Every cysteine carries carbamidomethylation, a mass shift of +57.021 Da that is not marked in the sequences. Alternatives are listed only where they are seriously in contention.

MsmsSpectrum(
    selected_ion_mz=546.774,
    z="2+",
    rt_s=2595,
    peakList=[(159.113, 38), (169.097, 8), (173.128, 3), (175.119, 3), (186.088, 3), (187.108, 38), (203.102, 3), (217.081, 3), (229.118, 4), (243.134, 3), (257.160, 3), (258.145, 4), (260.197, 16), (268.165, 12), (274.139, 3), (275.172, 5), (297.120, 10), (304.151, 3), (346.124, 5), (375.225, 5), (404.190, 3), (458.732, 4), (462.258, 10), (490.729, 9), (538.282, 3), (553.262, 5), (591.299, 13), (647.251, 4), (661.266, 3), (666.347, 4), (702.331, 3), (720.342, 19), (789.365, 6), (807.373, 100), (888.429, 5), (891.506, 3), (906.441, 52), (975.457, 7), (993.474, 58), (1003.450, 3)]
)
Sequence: VSVSEESDLK [0.99]
Molecular formula: C45H77N11O20
Monoisotopic mass: 1091.5346 Da
Bonds covered: 8 of 9
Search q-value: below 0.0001
Protein match: M23ase beta-sheet core domain-containing protein (aq_1743, O67629)
Organism: Aquifex aeolicus
Measured neutral mass: 1091.533 Da
Order not fixed by the main ion series: L9-K10
Peak annotations: 260.20 [y2], 375.23 [y3], 462.26 [y4], 591.30 [y5], 720.34 [y6], 807.37 [y7], 404.19 [y7(2+)], 906.44 [y8], 993.47 [y9], 187.11 [b2], 702.33 [y6-H2O], 789.37 [y7-H2O], 888.43 [y8-H2O], 975.46 [y9-H2O], 169.10 [b2-H2O], 268.17 [b3-H2O], 159.11 [a2], 217.08 [internal SE], 229.12 [internal DL], 274.14 [internal SVS], 346.12 [internal SEE]

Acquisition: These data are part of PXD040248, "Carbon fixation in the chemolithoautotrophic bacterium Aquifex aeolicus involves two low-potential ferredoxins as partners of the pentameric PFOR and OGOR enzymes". Sample origin: Aquifex aeolicus. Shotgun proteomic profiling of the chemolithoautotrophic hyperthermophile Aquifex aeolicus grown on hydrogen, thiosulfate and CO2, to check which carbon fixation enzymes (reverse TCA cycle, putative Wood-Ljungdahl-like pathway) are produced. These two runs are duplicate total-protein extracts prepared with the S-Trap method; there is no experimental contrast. Sample details: strain: VF5; material: cells; medium: SME mineral medium with thiosulfate under H2/CO2; time: late exponential phase; extract: total protein extract (5% SDS), S-Trap digestion. Proteins were proteolysed with trypsin. Acquired on Q Exactive with HCD.